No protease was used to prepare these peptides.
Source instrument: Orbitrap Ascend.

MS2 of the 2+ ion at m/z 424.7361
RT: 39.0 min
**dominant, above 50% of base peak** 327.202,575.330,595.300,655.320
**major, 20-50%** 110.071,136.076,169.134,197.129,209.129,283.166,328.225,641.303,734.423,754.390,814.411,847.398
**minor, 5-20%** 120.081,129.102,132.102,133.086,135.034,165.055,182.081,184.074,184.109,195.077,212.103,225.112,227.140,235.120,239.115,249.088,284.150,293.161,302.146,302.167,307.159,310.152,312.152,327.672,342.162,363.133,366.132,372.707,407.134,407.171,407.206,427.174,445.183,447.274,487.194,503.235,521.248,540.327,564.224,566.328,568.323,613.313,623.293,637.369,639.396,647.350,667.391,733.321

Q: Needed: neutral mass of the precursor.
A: In daltons, 847.458, from (m/z − 1.00728) × 2.

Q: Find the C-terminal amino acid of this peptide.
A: Leucine or isoleucine, symbol L/I.

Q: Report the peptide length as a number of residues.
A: Its length is 8 residues.

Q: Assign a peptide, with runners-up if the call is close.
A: NPATHPVL [almost certain]

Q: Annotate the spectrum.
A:
- Imm-H, 110.071
- y1, 132.102
- a2, 184.109
- b2-NH3, 195.077
- b2, 212.103
- y3, 328.225
- y4-H2O, 447.274
- b5-H2O, 503.235
- b5, 521.248
- y5, 566.328
- y6, 637.369
- y7, 734.423

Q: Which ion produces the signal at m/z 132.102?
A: At m/z 132.102 the ion is y1, which denotes the last residue (L), charge 1+.

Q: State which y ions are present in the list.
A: y1, y3, y5, y6 and y7.

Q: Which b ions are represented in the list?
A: b2 and b5.